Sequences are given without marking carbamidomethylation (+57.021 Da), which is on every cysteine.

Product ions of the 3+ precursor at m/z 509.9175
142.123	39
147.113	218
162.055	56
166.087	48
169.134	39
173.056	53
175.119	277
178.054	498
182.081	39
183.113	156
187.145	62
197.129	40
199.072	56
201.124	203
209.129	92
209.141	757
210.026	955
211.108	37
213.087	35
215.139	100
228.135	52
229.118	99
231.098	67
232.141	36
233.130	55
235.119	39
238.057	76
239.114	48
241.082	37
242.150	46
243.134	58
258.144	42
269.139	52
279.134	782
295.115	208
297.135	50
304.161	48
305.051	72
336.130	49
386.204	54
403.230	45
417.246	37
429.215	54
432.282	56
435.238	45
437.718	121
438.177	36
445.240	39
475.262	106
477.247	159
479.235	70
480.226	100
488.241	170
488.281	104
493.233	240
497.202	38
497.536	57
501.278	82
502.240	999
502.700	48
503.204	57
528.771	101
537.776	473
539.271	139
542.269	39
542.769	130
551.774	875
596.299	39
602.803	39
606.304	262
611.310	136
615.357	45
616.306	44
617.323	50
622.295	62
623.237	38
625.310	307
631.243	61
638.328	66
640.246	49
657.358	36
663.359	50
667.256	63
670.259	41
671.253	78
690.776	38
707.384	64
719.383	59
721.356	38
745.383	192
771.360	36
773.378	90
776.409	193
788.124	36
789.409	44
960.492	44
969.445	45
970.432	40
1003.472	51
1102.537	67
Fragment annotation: 182.081 -> y1 +Y, 279.134 -> y2 +P, 539.271 -> b5, 773.378 -> b7 +PH, 437.718 -> b8^2 +T, 1003.472 -> b9 +E, 502.240 -> b9^2, 1102.537 -> b10 +V, 551.774 -> b10^2, 625.310 -> b11^2 +F, 493.233 -> b9-H2O^2, 542.769 -> b10-H2O^2, 616.306 -> b11-H2O^2, 745.383 -> a7
Top hit: SGTHRPHTEVFPY (near certain, 99%)
PTMs: none; Monoisotopic mass: 1526.7266 Da; Precursor error: +2.6 ppm; Cleavages seen: 7 of 12; Observed mass: 1526.731 Da; Termini: one end was not made by the enzyme; Residues whose order the peaks leave open: S1-R5, P6-H7

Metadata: The sample was obtained from Mus musculus. Sample conditions: material: cerebrospinal fluid. Digested with trypsin. MS/MS on Q Exactive HF, fragmentation by HCD.